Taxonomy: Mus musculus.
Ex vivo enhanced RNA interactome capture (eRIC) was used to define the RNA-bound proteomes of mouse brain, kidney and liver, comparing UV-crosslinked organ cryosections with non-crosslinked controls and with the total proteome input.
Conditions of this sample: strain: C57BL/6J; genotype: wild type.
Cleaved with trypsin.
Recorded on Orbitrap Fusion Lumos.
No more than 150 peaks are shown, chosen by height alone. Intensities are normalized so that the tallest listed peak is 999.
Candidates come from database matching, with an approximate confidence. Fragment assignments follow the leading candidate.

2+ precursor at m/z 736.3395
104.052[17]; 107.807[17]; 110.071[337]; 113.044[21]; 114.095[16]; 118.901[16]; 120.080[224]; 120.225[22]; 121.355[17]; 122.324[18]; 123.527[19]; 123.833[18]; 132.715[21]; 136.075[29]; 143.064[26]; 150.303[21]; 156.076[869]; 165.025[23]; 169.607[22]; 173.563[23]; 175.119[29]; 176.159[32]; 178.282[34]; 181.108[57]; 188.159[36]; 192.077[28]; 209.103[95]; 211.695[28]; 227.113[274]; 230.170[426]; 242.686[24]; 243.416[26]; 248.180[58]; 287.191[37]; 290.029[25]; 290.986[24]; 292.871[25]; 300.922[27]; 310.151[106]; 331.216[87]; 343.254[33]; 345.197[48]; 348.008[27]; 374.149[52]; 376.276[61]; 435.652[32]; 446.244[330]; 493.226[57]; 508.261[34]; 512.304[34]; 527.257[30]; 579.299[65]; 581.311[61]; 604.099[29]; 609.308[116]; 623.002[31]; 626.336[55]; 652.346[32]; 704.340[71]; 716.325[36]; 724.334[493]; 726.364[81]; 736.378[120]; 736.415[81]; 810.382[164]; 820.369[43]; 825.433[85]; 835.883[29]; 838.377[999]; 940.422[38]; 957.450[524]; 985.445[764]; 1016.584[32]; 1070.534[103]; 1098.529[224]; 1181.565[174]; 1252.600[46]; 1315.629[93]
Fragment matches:
* 838.38 = b5
* 156.08 = y1
* 985.45 = b6
* 957.45 = a6
* 724.33 = b4
* 230.17 = cleaved tag
* 110.07 = imm(H)
* 446.24 = b2
* 227.11 = y2
* 1098.53 = b7
* 120.08 = imm(F)
* 1181.57 = b8-64
* 810.38 = a5
* 609.31 = b3
* 310.15 = y3-64
* 1070.53 = a7
* 209.10 = y2-18
* 331.22 = b1
* 704.34 = precursor-64(2+)
* 581.31 = a3
* 374.15 = y3
* 1252.60 = b9-64
* 820.37 = b5-18
* 136.08 = imm(Y)
* 104.05 = imm(M)
Top hit: (+229.16)-TDYDNFLM(+15.99)AH
Conf.: firm
Other contenders: none found
Molecular formula: C62[13C]4H95N14[15N]O21S
Calculated monoisotopic mass: 1470.6652 Da
Share of listed intensity explained: 77%
Backbone bonds with an ion: 9 of 9
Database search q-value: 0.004
Precursor neutral mass: 1470.664 Da
Specificity: one end was not made by the enzyme
Residues whose order the peaks leave open: none